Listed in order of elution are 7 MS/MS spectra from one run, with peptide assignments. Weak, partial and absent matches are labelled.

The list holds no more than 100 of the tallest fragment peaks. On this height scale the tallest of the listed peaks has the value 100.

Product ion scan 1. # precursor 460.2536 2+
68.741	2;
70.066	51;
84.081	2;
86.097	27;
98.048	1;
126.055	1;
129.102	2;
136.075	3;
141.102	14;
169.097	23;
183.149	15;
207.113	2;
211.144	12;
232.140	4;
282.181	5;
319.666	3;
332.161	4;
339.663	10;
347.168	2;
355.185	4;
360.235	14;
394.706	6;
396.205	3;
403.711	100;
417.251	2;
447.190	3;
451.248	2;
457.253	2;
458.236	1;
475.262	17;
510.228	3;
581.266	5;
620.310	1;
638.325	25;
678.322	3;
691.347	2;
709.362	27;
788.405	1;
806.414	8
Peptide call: LPAYDGRK, secure, 99%
Chemical formula: C41H66N12O12
What each peak is:
imm. P: 70.066
imm. K-NH3: 84.081
imm. L/I: 86.097
y1-H2O: 129.102
imm. Y: 136.075
int(PA-CO): 141.102
int(PA): 169.097
a2: 183.149
b2: 211.144
b3: 282.181
y5^2: 319.666
int(PAY): 332.161
y6^2: 355.185
y3: 360.235
y7-H2O^2: 394.706
y7^2: 403.711
int(PAYD): 447.190
p-H2O^2: 451.248
y4-H2O: 457.253
y4-NH3: 458.236
y4: 475.262
y5-H2O: 620.310
y5: 638.325
y6-H2O: 691.347
y6: 709.362
y7-H2O: 788.405
y7: 806.414

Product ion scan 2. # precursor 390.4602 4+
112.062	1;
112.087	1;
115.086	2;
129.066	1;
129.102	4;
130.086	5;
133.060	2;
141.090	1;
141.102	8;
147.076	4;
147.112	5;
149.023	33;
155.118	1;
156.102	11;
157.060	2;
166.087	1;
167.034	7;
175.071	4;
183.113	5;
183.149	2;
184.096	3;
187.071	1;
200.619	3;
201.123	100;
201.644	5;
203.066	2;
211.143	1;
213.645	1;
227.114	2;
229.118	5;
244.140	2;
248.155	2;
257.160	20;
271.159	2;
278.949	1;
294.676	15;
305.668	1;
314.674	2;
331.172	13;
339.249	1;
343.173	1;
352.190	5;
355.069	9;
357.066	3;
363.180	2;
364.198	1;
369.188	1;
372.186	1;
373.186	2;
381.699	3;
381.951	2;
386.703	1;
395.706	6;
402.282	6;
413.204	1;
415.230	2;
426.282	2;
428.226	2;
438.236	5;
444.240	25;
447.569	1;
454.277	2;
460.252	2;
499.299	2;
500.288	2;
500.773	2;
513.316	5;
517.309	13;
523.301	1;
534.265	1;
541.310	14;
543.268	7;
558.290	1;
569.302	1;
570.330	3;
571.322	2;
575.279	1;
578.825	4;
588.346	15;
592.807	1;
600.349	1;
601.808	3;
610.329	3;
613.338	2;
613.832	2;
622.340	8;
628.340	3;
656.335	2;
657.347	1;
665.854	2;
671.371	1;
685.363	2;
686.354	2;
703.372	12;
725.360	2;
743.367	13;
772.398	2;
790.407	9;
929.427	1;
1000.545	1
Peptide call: DISSRPLSDADRVK, secure, 99%
Chemical formula: C64H111N21O24
What each peak is:
imm. R-NH3: 112.087
y1-H2O: 129.102
y1-NH3: 130.086
int(SS-CO): 147.076
y1: 147.112
int(SS-H2O): 157.060
int(SS): 175.071
int(PL-CO): 183.149
int(DA): 187.071
a2: 201.123
y3^2: 201.644
int(SD): 203.066
int(PL): 211.143
b2: 229.118
int(SR): 244.140
y5^2: 294.676
int(SSR): 331.172
int(ADR): 343.173
y6^2: 352.190
y7-H2O^2: 386.703
y7^2: 395.706
y3: 402.282
int(PLSD): 413.204
y11^3: 415.230
int(SSRP): 428.226
y12^3: 444.240
int(SRPL): 454.277
y4-H2O: 499.299
y9^2: 500.773
y4: 517.309
y5-H2O: 570.330
y5-NH3: 571.322
y10^2: 578.825
y5: 588.346
y11-H2O^2: 613.338
y11-NH3^2: 613.832
y11^2: 622.340
a6: 628.340
b6: 656.335
y12-NH3^2: 657.347
y12^2: 665.854
y6-H2O: 685.363
y6: 703.372
y7-H2O: 772.398
y7: 790.407
y9: 1000.545

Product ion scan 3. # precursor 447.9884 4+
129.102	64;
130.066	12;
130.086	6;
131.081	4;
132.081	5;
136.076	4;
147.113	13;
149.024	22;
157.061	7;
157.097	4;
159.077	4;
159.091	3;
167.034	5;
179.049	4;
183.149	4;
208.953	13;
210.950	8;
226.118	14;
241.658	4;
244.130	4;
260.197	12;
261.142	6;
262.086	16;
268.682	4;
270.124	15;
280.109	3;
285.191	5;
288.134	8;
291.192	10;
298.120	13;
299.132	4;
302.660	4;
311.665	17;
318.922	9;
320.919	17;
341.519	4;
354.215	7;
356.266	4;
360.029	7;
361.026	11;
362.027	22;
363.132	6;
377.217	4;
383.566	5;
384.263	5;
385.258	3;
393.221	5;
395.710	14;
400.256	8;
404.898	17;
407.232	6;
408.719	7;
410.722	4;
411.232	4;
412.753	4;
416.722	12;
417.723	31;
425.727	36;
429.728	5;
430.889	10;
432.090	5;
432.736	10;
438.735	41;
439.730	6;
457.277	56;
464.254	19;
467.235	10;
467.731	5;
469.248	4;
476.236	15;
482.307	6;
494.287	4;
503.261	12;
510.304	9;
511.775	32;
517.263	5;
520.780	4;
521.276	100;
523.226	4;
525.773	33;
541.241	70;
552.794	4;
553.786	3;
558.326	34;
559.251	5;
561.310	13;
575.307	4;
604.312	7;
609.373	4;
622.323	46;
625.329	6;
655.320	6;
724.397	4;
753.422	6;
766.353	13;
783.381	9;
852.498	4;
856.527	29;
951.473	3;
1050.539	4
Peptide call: EWKDPQKGVVTGGM[+15.9949]IK, probable, 90%
Chemical formula: C79H129N21O24S
What each peak is:
y1-H2O: 129.102
y1-NH3: 130.086
y1: 147.113
imm. W: 159.091
y2: 260.197
y5^2: 261.142
int(GGM[+15.9949]): 262.086
int(KGV): 285.191
a2: 288.134
b2-H2O: 298.120
y6-H2O^2: 302.660
y6^2: 311.665
int(PQK): 354.215
int(TGGM[+15.9949]): 363.132
int(KGVV): 384.263
y4-CH4SO: 400.256
y3: 407.232
int(PQKG): 411.232
y5-CH4SO: 457.277
y4: 464.254
b8-H2O^2: 476.236
y10-H2O^2: 494.287
int(PQKGV): 510.304
y5: 521.276
b9-H2O^2: 525.773
b4-H2O: 541.241
y6-CH4SO: 558.326
b4: 559.251
b10-H2O^2: 575.307
y6-H2O: 604.312
int(PQKGVV): 609.373
y6: 622.323
b6-H2O: 766.353
b8-H2O: 951.473
b9-H2O: 1050.539

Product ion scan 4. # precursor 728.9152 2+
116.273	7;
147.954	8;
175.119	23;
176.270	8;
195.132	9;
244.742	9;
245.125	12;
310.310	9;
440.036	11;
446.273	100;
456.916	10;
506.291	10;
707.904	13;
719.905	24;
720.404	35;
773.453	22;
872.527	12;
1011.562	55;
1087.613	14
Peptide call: VGGRNTVLVDALSR, probable, 90%
Chemical formula: C61H109N21O20
What each peak is:
y1: 175.119
y2-NH3: 245.125
y4: 446.273
p-H2O^2: 719.905
p-NH3^2: 720.404
y7: 773.453
y8: 872.527
b10: 1011.562
y10: 1087.613

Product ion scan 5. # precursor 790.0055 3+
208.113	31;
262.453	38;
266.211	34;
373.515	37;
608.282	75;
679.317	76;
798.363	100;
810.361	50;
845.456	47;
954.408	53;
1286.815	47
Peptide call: ARFYMEPETSDSGSMASGSMAR, uncertain, 60%
What each peak is:
y6: 608.282
y7: 679.317
b6: 798.363
y8: 810.361
y10: 954.408

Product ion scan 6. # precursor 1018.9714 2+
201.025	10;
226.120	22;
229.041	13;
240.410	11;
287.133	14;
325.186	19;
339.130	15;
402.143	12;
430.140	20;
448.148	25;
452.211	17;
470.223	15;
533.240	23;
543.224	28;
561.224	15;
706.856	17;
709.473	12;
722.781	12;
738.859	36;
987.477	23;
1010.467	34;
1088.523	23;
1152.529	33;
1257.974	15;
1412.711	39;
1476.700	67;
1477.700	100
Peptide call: EGTC[+57.0215]LPQVGQWNM[+15.9949]MNKK, outside chance, 30% / EGTC[+57.0215]LPQVGQWNMM[+15.9949]NKK, outside chance, 25%
What each peak is, taking the likeliest candidate:
int(PQV): 325.186
b4-H2O: 430.140
b4: 448.148
a5: 533.240
b5-H2O: 543.224
b5: 561.224
y12-CH4SO^2: 706.856
y12^2: 738.859
p-NH3^2: 1010.467
y9-CH4SO: 1088.523
y9: 1152.529
y12-CH4SO: 1412.711
y12: 1476.700
y12 13C: 1477.700

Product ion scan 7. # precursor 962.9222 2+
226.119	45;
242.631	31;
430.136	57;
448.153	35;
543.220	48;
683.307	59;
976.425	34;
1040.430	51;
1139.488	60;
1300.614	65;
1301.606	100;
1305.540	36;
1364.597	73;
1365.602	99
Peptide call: EGTC[+57.0215]LPQVGQWNM[+15.9949]M[+15.9949]NK, probable, 85%
Chemical formula: C79H125N23O27S3
What each peak is:
int(PQ): 226.119
b4-H2O: 430.136
b4: 448.153
b5-H2O: 543.220
y8-CH4SO: 976.425
y8: 1040.430
y9: 1139.488
y11-CH4SO: 1300.614
y11: 1364.597
y11 13C: 1365.602

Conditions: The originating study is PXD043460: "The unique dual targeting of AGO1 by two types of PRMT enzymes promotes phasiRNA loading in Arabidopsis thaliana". The sample was sourced from Arabidopsis thaliana. Sample details: extract: in-gel trypsin digest. Digested with trypsin. The spectra were recorded on Q Exactive.